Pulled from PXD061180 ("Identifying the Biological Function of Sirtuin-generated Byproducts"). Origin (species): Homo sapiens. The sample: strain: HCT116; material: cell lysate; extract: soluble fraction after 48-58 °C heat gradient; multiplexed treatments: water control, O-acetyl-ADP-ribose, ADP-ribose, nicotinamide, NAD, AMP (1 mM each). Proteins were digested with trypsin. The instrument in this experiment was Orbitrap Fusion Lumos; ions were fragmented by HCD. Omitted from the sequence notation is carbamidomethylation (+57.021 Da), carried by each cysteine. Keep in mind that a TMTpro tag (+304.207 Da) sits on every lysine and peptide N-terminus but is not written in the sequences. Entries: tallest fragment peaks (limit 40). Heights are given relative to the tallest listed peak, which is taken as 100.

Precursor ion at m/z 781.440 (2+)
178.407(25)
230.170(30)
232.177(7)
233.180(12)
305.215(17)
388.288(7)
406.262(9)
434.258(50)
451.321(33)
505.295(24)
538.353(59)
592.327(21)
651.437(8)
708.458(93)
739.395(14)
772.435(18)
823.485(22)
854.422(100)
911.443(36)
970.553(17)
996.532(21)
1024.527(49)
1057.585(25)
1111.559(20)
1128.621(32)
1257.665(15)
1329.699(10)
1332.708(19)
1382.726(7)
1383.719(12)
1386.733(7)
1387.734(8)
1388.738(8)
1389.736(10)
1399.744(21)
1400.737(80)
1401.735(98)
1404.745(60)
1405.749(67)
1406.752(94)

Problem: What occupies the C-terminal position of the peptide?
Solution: Lysine [K].

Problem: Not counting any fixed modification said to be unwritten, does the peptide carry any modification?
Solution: No, none to report.

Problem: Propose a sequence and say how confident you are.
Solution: EASFDGISK
Est. probability: 0.99

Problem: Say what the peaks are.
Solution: y1+ +K at 451.321; y2+ +S at 538.353; y3+ +I at 651.437; y4+ +G at 708.458; y5+ +D at 823.485; y6+ +F at 970.553; y7+ +S at 1057.585; y8+ +A at 1128.621; b1+ +E at 434.258; b2+ +A at 505.295; b3+ +S at 592.327; b4+ +F at 739.395; b5+ +D at 854.422; b6+ +G at 911.443; b7+ +I at 1024.527; b8+ +S at 1111.559; a1+ at 406.262; a7+ at 996.532; parent-H2O++ at 772.435; whole tag at 305.215

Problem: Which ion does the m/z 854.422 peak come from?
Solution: Identity of m/z 854.422: b5+ - the first 5 residues (EASFD), charge 1+.